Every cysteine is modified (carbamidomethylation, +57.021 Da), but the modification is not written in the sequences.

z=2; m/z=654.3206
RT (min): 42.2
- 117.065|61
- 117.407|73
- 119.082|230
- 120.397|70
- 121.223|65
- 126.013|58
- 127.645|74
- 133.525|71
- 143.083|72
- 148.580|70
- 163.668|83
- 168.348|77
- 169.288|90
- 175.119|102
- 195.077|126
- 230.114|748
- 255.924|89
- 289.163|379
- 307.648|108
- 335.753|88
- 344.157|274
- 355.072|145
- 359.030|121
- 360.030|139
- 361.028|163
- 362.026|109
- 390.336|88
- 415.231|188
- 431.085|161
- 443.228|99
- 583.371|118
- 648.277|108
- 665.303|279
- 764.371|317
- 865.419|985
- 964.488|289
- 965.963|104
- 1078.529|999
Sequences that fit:
#1 TQNVTVNFDNR - secure
Mods: none
Formula: C54H86N18O20
Calculated mass: 1306.6266 Da
Precursor mass error: +0.1 ppm
Bonds covered: 7 of 10
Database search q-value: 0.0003
Observed mass: 1306.627 Da
Assigned peaks: 175.119 is y1, 289.163 is y2, 665.303 is y5, 764.371 is y6, 865.419 is y7, 964.488 is y8, 1078.529 is y9, 230.114 is b2, 344.157 is b3, 443.228 is b4, 648.277 is y5-NH3, 415.231 is a4

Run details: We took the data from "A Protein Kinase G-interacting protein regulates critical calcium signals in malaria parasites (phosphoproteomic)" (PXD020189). The specimen is from Plasmodium berghei ANKA. The sample: strain: ANKA. enzyme=trypsin. The mass spectrometer used for acquisition was Orbitrap Fusion Lumos.